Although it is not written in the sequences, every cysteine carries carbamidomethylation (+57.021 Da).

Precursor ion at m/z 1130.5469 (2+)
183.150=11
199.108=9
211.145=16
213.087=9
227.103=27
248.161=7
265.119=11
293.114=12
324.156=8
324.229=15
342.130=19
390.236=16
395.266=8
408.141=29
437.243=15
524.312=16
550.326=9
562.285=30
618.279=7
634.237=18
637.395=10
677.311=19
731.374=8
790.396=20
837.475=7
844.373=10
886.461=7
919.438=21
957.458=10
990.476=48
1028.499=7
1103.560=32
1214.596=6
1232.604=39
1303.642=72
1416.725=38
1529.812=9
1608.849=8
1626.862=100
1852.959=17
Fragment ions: 248.16: y2; 390.24: y4; 562.29: y6; 677.31: y7; 790.40: y8; 919.44: y9; 990.48: y10; 1103.56: y11; 1232.60: y12; 1303.64: y13; 1416.73: y14; 1529.81: y15; 1626.86: y16; 1852.96: y18; 293.11: b2; 408.14: b3; 634.24: b5; 844.37: b7; 957.46: b8; 1028.50: b9; 1214.60: y12-H2O; 1608.85: y16-H2O; 265.12: a2; 183.15: internal-PL-CO; 199.11: internal-PE-CO; 211.15: internal-PL; 213.09: internal-DP; 227.10: internal-PE; 324.16: internal-PEP; 324.23: internal-PLL; 342.13: internal-EDP; 395.27: internal-PLLA; 437.24: internal-PEPL; 524.31: internal-PLLAE; 550.33: internal-PEPLL; 637.40: internal-PLLAEI
ID: YEDPEPLLAEIAELDGDAATK [99%]
Mods: none; Formula: C99H154N22O38; Cleavages seen: 15 of 20; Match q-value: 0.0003; Protein: Oxidoreductase (SRIMR7_22680, A0ABY3Z624); Location: 85-105; Order taken from the database: Y1-E2, P4-E5, G16-D17, T20-K21

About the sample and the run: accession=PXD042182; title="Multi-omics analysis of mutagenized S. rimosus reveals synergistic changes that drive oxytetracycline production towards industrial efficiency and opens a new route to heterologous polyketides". This sample is of Streptomyces rimosus subsp. rimosus origin. Experimental condition: material: cells. Digestion was done with trypsin. The peptides were measured on Q Exactive HF. Note that fragments of known charge are reported as if singly charged.